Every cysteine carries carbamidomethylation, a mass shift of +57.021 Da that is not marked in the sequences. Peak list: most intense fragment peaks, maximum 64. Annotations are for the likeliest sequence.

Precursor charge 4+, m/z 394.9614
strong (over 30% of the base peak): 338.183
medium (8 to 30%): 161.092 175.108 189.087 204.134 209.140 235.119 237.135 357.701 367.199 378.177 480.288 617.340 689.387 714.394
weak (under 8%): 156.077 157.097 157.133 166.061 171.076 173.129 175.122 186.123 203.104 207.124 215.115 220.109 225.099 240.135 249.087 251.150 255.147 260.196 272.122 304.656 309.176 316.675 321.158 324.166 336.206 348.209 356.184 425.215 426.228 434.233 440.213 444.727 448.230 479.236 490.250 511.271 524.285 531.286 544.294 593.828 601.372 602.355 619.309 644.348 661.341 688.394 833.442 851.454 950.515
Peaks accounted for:
204.134 y2 +GK
367.199 y3 +Y
480.288 y4 +L
617.340 y5 +H
309.176 y5^2
714.394 y6 +P
357.701 y6^2
851.454 y7 +H
426.228 y7^2
950.515 y8 +V
544.294 y9^2 +H
593.828 y10^2 +V
644.348 y11^2 +T
203.104 b2 +TT
490.250 b5 +STV
186.123 y2-H2O
272.122 b3-H2O
175.108 a2
336.206 VHV internal
338.183 TVH internal
425.215 STVH internal
511.271 PHLY internal
Proposed sequence: TTSTVHVHPHLYGK
Reliability: 99%
PTMs: none | Molecular formula: C71H109N21O20 | Monoisotopic mass: 1575.8158 Da | Backbone bonds with an ion: 11 of 13 | Specificity: one end was not made by the enzyme

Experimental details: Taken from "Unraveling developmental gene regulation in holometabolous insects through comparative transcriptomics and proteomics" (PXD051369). The analysed material came from Bombyx mori. Sample conditions: material: whole animal; time: egg, freshly laid (white); stage: egg. The proteins had been digested by trypsin. Instrument = Orbitrap Exploris 480; fragmentation = HCD.